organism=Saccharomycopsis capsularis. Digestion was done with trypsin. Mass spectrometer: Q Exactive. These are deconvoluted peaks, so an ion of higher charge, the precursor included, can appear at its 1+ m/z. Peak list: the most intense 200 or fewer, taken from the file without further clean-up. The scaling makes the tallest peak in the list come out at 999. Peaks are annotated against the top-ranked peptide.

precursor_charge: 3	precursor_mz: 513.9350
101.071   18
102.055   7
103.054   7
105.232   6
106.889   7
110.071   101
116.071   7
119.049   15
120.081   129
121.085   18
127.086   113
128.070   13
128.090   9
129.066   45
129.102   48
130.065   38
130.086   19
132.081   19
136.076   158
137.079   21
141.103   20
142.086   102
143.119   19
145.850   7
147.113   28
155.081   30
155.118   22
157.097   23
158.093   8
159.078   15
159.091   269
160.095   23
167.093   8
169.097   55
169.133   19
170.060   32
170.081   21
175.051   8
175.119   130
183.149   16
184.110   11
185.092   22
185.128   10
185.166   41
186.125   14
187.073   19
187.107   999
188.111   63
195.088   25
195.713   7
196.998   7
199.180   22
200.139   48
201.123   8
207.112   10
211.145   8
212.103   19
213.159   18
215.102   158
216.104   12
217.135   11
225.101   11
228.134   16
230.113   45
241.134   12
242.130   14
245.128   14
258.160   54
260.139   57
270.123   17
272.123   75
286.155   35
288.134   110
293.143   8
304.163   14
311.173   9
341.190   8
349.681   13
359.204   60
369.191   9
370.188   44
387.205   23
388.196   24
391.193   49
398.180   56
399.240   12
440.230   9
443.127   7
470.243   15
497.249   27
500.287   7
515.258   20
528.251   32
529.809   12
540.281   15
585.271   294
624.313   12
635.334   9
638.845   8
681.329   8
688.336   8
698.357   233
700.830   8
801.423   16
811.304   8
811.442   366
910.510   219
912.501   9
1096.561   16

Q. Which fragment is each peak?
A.
mz,ion
101.071,int(GA-CO)
102.055,imm E
110.071,imm H
129.066,int(GA)
129.102,int(VG-CO)
157.097,int(VG)
158.093,y1-NH3
159.091,imm W
160.095,imm W+i
167.093,int(GH-CO)
175.119,y1
185.166,int(VI-CO)
187.107,a2
188.111,a2+i
195.088,int(GH)
212.103,int(GAT-H2O)
213.159,int(VI)
215.102,b2
216.104,b2+i
228.134,int(VGA)
230.113,int(GAT)
258.160,int(WV-CO)
260.139,int(TW-CO)
270.123,int(TW-H2O)
272.123,b3
286.155,int(WV)
288.134,int(TW)
293.143,y5²⁺
304.163,y2
349.681,y6²⁺
369.191,int(TWV-H2O)
387.205,int(TWV)
391.193,y3
399.240,int(WVI)
500.287,int(TWVI)
528.251,y4
540.281,y9-NH3²⁺
585.271,y5
681.329,y6-NH3
698.357,y6
811.442,y7
910.510,y8

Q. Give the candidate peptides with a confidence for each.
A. DVGATWVILGHSER
Probability correct: 0.99